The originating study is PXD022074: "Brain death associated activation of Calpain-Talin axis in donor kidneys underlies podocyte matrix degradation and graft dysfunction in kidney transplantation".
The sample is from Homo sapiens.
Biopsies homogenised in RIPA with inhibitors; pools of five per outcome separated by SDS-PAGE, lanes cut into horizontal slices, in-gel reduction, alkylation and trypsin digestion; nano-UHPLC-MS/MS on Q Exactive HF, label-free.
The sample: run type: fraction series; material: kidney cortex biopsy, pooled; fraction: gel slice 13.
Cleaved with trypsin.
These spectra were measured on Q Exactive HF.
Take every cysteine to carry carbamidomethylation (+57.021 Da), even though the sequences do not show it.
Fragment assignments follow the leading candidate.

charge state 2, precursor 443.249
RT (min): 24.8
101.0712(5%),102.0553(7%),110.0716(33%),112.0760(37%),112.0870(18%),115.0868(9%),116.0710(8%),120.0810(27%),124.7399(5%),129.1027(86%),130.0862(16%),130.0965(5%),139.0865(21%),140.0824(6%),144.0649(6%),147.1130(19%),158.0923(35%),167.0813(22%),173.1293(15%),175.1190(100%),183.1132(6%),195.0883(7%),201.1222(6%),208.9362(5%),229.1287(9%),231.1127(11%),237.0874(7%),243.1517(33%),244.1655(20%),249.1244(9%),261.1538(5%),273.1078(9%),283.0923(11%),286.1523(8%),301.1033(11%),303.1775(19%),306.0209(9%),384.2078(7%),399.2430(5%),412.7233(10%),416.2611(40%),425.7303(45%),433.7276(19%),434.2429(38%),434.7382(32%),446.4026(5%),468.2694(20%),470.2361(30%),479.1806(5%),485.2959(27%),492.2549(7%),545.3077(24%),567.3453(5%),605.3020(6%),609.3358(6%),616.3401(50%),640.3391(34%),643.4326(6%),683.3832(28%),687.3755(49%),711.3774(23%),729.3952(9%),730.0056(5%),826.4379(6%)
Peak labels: 175.12 y1 +R, 303.18 y3 +GA, 416.26 y4 +L, 545.31 y5 +E, 616.34 y6 +A, 687.38 y7 +A, 470.24 b4, 640.34 b6 +LG, 711.38 b7 +A, 158.09 y1-NH3, 229.13 y2-NH3, 286.15 y3-NH3, 683.38 a7, 434.24 precursor-H2O++, 434.74 precursor-NH3++, 102.06 imm(E), 112.09 imm(R-NH3)
Putative peptide: [+42.0106]-RAAELGAR
Posterior probability: 90%
Mods: acetylation on the N-terminus | Elemental formula: C36H64N14O12 | Calculated mass: 884.4828 Da | Bonds covered: 7 of 7 | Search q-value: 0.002 | Protein match: Glutathione reductase, mitochondrial (GSR, P00390) | Protein positions: 82-89 | Protein's organism: Homo sapiens